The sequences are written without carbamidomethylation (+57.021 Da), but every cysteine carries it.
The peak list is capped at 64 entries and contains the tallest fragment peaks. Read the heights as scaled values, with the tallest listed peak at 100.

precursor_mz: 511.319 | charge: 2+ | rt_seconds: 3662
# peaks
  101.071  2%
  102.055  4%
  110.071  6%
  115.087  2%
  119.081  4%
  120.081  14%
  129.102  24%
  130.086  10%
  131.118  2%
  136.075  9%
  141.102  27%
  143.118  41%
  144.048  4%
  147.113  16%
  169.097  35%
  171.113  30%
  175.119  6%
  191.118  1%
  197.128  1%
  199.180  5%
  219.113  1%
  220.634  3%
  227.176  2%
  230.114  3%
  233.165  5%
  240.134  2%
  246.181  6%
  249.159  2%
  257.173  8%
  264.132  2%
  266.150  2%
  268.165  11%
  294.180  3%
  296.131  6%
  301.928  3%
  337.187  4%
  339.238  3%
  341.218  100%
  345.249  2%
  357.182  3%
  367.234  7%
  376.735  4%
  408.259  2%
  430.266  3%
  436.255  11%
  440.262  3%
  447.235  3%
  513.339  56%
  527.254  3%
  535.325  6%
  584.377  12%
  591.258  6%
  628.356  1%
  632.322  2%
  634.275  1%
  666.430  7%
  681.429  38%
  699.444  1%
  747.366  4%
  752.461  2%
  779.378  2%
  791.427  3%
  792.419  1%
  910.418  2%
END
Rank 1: [+42.0106]-KVAPAPAVVK
Estimated confidence: 0.90
Elemental formula: C48H84N12O12 | Calculated monoisotopic mass: 1020.6332 Da | Intensity explained: 76% | Protein match: Large ribosomal subunit protein eL8 (RPL7A, P62424) | Protein positions: 11-20 | Protein's organism: Homo sapiens
Fragment matches:
| m/z | ion |
|---|---|
| 129.102 | y1-H2O+ |
| 130.086 | y1-NH3+ |
| 141.102 | int. AP-CO |
| 143.118 | a1+ |
| 147.113 | y1+ |
| 169.097 | int. AP |
| 171.113 | b1+ |
| 240.134 | int. APA |
| 246.181 | y2+ |
| 257.173 | y5++ |
| 266.150 | int. PAP |
| 268.165 | int. VAP |
| 337.187 | int. APAP |
| 341.218 | b3+ |
| 345.249 | y3+ |
| 367.234 | int. PAVV |
| 376.735 | y8++ |
| 436.255 | int. PAPAV |
| 513.339 | y5+ |
| 535.325 | int. PAPAVV |
| 584.377 | y6+ |
| 681.429 | y7+ |
| 752.461 | y8+ |

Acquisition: Organism of origin: Homo sapiens. Experimental condition: strain: primary erythroid progenitor (CFU-E) cells; material: whole cell lysate; clinical group: healthy donor; treatment: unstimulated, growth factor deprived; method: label-free LC-MS/MS, Q Exactive. The digestion used trypsin. Precursors were fragmented using HCD.